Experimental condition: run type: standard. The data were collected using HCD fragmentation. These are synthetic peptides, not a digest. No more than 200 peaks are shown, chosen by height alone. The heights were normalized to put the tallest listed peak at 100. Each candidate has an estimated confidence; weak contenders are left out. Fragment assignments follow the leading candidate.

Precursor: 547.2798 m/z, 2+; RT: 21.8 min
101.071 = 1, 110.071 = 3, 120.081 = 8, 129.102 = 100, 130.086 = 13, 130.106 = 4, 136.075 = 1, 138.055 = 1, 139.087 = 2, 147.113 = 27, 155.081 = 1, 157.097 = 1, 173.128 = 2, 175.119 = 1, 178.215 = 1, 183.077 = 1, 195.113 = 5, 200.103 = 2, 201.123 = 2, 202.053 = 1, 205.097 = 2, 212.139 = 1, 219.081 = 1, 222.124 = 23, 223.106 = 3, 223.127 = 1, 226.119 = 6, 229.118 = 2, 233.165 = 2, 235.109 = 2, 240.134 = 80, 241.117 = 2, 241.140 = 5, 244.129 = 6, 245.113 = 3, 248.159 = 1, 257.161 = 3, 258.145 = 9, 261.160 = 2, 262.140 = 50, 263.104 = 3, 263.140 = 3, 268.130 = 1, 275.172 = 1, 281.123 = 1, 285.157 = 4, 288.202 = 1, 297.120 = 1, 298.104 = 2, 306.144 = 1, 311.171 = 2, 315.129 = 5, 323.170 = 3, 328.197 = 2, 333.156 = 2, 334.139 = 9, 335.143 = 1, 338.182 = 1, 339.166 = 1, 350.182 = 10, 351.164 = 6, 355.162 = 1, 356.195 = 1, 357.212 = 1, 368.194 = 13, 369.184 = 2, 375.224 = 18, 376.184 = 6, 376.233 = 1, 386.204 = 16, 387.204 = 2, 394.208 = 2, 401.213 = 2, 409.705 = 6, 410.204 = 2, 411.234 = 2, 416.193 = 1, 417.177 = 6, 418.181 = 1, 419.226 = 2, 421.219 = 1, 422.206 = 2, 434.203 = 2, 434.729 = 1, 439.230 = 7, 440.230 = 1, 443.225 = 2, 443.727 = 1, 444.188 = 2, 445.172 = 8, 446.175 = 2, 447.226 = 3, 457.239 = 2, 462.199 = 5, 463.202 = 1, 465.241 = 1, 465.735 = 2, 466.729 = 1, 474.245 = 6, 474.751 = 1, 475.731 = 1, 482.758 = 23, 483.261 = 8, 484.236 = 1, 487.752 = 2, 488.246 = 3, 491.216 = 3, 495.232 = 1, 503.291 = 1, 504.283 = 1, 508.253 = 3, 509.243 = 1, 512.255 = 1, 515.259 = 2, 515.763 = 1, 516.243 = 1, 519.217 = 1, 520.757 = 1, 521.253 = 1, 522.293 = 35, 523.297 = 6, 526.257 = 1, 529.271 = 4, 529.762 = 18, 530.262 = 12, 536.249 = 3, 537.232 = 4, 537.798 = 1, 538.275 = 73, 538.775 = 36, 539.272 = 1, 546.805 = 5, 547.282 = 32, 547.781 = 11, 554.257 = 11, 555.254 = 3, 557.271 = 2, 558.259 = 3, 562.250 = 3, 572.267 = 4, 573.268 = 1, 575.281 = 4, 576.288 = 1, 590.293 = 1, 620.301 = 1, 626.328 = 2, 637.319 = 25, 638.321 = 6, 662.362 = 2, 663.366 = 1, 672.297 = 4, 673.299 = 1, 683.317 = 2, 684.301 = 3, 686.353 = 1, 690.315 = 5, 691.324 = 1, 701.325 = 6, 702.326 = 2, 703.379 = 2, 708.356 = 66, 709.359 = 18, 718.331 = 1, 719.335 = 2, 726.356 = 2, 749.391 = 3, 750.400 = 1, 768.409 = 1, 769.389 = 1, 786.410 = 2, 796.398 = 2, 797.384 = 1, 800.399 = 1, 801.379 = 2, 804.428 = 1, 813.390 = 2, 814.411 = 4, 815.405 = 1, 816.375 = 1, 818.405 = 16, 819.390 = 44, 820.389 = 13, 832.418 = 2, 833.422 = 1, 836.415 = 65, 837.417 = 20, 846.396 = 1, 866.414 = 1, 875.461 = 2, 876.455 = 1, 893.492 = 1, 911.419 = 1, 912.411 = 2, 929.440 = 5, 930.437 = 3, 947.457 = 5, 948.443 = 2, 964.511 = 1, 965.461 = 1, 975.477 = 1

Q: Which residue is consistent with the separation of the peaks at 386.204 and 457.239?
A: The spacing of 71.035 matches alanine (A), whose residue mass is 71.037.

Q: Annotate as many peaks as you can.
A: 101.071 immonium Q, 120.081 immonium F, 129.102 y1-H2O+, 130.086 y1-NH3+, 130.106 y1-H2O+ isotope, 147.113 y1+, 200.103 int(QA), 201.123 int(LD-CO), 229.118 int(LD), 233.165 int(FL-CO), 235.109 int(DF-CO), 240.134 b2-H2O+, 241.117 b2-NH3+, 241.140 b2-H2O+ isotope, 244.129 y2-H2O+, 245.113 y2-NH3+, 257.161 int(KQ), 258.145 b2+, 261.160 int(FL), 262.140 y2+, 263.104 int(DF), 263.140 y2+ isotope, 315.129 int(QAD), 328.197 int(KQA), 334.139 int(ADF), 335.143 int(ADF) isotope, 351.164 b6-H2O++, 357.212 y3-H2O+, 368.194 b3-H2O+, 375.224 y3+, 376.184 int(DFL), 386.204 b3+, 387.204 b3+ isotope, 409.705 y7-H2O++, 410.204 y7-H2O++ isotope, 439.230 b4-H2O+, 440.230 b4-H2O+ isotope, 443.225 int(KQAD), 447.226 int(ADFL), 457.239 b4+, 462.199 int(QADF), 463.202 int(QADF) isotope, 474.245 y8-NH3++, 474.751 y8-NH3++ isotope, 482.758 y8++, 483.261 y8++ isotope, 491.216 int(DFLD), 504.283 y4-H2O+, 522.293 y4+, 523.297 y4+ isotope, 538.275 precursor-H2O++, 538.775 precursor-H2O++ isotope, 539.272 precursor-H2O++ 2nd isotope, 547.282 precursor++, 547.781 precursor++ isotope, 554.257 b5-H2O+, 572.267 b5+, 573.268 b5+ isotope, 637.319 y5+, 638.321 y5+ isotope, 701.325 b6-H2O+, 702.326 b6-H2O+ isotope, 708.356 y6+, 709.359 y6+ isotope, 719.335 b6+, 804.428 a7+, 814.411 b7-H2O+, 818.405 y7-H2O+, 819.390 y7-NH3+, 820.389 y7-NH3+ isotope, 832.418 b7+, 833.422 b7+ isotope, 836.415 y7+, 837.417 y7+ isotope, 929.440 b8-H2O+, 930.437 b8-H2O+ isotope, 964.511 y8+

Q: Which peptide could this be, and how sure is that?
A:
1. EKQADFLDK	99%